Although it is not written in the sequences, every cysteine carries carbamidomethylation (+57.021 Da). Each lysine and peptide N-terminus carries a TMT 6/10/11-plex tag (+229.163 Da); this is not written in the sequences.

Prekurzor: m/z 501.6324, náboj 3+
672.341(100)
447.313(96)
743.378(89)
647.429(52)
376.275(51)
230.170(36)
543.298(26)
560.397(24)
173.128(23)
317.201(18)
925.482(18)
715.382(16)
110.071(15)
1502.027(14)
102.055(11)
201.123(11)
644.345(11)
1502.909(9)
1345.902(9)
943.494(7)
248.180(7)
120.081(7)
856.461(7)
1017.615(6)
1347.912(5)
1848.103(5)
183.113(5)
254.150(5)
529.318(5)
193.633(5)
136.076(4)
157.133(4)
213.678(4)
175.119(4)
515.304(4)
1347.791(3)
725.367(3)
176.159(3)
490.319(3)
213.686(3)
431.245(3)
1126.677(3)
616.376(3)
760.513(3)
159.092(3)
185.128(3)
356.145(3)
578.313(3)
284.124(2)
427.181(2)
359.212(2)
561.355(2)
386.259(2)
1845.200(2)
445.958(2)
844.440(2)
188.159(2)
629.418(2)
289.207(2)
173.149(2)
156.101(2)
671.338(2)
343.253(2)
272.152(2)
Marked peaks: y(1) (376.275); y(2) (447.313); y(3) (560.397); y(4) (647.429); y(5) (760.513); b(1) (317.201); b(3) (543.298); b(4) (672.341); b(5) (743.378); b(6) (856.461); b(7) (943.494); y(4)-18 (629.418); b(5)-18 (725.367); b(7)-18 (925.482); a(1) (289.207); a(2) (386.259); a(3) (515.304); a(4) (644.345); a(5) (715.382); internal AI-28 (157.133); internal IS-28 (173.128); internal IS-18 (183.113); internal AI (185.128); internal IS (201.123); internal PEE (356.145); internal PEEA (427.181); imm E (102.055); tag ion (230.170)
Ranking:
1) SPEEAISLAK (confidence 0.99)
PTMs: only the fixed ones
Calculated monoisotopic mass: 1501.8758 Da
Matched intensity: 80%
From protein: 14-3-3 protein sigma (SFN, P31947)
Taxon: Homo sapiens
Neutral mass: 1501.875 Da
Specificity: one end was not made by the enzyme
Residues the ladder does not order: P2-E3

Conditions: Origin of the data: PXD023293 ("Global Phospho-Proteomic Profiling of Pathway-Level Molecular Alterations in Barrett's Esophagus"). Sample origin: Homo sapiens. Digestion of the proteins employed trypsin. Measured on Q Exactive HF-X. Note that fragments of known charge are reported as if singly charged.